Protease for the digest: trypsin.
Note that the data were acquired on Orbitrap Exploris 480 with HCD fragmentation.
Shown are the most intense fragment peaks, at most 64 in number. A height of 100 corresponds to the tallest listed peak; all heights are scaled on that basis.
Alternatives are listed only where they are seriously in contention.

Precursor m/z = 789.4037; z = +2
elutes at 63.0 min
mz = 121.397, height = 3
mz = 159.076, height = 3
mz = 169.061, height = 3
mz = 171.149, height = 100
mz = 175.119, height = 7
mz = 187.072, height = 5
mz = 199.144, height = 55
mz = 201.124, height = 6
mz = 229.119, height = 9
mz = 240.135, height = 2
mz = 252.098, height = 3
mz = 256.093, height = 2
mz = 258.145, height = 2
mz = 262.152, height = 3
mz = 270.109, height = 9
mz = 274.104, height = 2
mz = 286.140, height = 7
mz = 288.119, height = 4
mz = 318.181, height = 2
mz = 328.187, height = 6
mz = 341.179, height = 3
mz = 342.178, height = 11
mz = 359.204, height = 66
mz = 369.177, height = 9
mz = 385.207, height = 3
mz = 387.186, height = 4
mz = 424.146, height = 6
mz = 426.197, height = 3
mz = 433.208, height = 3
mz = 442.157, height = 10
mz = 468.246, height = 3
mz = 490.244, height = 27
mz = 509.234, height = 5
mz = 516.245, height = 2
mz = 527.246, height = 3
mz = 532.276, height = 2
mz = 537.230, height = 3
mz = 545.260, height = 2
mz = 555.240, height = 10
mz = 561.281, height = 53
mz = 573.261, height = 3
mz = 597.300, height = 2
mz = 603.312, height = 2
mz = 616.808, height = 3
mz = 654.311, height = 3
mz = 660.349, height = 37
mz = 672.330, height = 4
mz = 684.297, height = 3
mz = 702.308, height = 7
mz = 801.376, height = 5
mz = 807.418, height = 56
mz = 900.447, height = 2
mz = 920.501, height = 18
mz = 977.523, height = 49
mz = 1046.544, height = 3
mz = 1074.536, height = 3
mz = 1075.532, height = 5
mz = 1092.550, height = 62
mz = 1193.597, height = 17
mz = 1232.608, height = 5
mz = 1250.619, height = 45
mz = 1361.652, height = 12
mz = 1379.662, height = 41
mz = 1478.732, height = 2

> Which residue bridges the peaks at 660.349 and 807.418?
The match is phenylalanine (F): gap 147.069, residue mass 147.068.

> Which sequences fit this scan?
VVEGTN[Deamidated]GLFVAMPSR
P(correct): 99%

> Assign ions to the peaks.
  159.076 internal-GT
  169.061 internal-EG-H2O
  171.149 a2
  175.119 y1
  187.072 internal-EG
  199.144 b2
  201.124 internal-VE-CO
  229.119 internal-VE
  256.093 internal-GTN[Deamidated]-H2O
  262.152 y2
  270.109 internal-EGT-H2O
  274.104 internal-GTN[Deamidated]
  286.140 internal-VEG
  288.119 internal-EGT
  318.181 internal-GLF
  328.187 b3
  342.178 y3-NH3
  359.204 y3
  385.207 b4
  387.186 internal-VEGT
  433.208 internal-N[Deamidated]GLF
  468.246 b5-H2O
  490.244 y4
  561.281 y5
  597.300 y11++
  616.808 y12-H2O++
  660.349 y6
  807.418 y7
  900.447 b9-H2O
  920.501 y8
  977.523 y9
  1074.536 y10-H2O
  1075.532 y10-NH3
  1092.550 y10
  1193.597 y11
  1232.608 y12-H2O
  1250.619 y12
  1361.652 y13-H2O
  1379.662 y13
  1478.732 y14

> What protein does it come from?
Putative septation protein SpoVG (spoVG, A0A857DDQ2), residues 36 to 50.

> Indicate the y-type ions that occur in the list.
y1, y2, y3, y4, y5, y6, y7, y8, y9, y10, y11, y12, y13 and y14.

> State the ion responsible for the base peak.
You are looking at a2 at m/z 171.149, which corresponds to the first 2 residues (VV), charge 1+, minus CO.